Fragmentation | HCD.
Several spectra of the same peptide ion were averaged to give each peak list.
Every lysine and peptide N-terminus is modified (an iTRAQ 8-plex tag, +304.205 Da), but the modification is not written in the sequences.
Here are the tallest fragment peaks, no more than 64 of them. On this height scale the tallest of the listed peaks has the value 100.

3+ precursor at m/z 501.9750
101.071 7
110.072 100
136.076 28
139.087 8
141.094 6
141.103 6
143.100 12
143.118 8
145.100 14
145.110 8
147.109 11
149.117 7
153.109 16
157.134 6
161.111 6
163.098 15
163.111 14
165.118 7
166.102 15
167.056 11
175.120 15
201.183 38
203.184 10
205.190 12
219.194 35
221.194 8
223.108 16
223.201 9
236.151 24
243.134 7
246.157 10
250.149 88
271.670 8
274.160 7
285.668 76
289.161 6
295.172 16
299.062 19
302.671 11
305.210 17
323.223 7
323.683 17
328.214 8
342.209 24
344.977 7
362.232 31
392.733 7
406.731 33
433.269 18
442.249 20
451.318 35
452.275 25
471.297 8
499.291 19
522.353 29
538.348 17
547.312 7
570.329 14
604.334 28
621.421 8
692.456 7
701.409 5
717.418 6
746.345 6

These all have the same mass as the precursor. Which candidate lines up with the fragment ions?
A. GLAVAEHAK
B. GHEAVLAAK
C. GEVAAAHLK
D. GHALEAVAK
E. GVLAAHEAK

Option: D; peptide: GHALEAVAK. Ion types: b and y; matched: 3 for A, 5 for B, 2 for C, 12 for D and 3 for E.

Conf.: very high
Labelled peaks:
  110.072 imm H
  250.149 b2++
  285.668 b3++
  451.318 y1
  406.731 b5++
  362.232 b1
  522.353 y2
  342.209 b4++
  442.249 b6++
  499.291 b2
  305.210 whole tag
  570.329 b3
  471.297 a2
  621.421 y3
  692.456 y4
  243.134 int(LE)